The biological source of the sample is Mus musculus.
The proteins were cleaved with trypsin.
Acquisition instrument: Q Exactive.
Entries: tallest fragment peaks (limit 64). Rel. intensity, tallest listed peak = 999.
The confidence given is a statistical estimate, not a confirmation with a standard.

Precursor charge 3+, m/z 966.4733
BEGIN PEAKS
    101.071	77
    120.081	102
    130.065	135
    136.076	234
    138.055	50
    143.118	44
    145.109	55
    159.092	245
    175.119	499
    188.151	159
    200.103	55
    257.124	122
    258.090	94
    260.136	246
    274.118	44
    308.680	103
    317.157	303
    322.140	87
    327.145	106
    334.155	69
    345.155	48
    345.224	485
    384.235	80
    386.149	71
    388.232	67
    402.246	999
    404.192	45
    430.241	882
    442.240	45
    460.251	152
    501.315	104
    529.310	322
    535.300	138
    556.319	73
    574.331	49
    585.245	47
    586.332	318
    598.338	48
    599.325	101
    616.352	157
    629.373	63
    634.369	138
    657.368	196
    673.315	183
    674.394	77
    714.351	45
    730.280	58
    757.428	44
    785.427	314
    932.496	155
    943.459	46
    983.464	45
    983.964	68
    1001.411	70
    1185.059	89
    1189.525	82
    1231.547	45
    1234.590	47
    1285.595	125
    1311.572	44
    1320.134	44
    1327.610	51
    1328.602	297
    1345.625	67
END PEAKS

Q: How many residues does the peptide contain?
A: Peptide length = 24 residues.

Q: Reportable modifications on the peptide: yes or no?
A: Yes, report an iTRAQ 4-plex tag on the N-terminus and carbamidomethylation on C15.

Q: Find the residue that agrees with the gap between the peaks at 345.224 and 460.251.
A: Here the gap is 115.027, a match for aspartate (D) with its residue mass of 115.027.

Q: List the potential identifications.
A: (itraq4)-DGLVGAQFWSAYIPC(cam)QTQDRDAVR
Est. probability: 99%

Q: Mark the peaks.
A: immonium Q 101.071; immonium F 120.081; immonium Y 136.076; intact tag 145.109; immonium W 159.092; y1 175.119; AQ internal 200.103; GAQ internal 257.124; PC(cam) internal 258.090; b1 260.136; WS internal 274.118; y5^2+ 308.680; b2 317.157; SAY internal 322.140; WSA-H2O internal 327.145; FW internal 334.155; WSA internal 345.155; y3 345.224; PC(cam)Q internal 386.149; a3 402.246; GAQF internal 404.192; b3 430.241; y4-H2O 442.240; y4 460.251; a4 501.315; b4 529.310; b5 586.332; y5-H2O 598.338; y5-NH3 599.325; y5 616.352; a6 629.373; b6 657.368; y11^2+ 673.315; y6-NH3 714.351; PC(cam)QTQD internal 730.280; a7 757.428; b7 785.427; b8 932.496; y8-NH3 943.459; y16^2+ 983.464; y16^2+ M+1 983.964; y20^2+ 1185.059; y10-NH3 1231.547; y21^2+ 1234.590; y11-H2O 1327.610; y11-NH3 1328.602; y11 1345.625

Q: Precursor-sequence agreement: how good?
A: Since the calculated m/z is 966.4755, the error works out to -2.3 ppm.

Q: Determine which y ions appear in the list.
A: y1, y3, y4, y5, y11, y16, y20 and y21.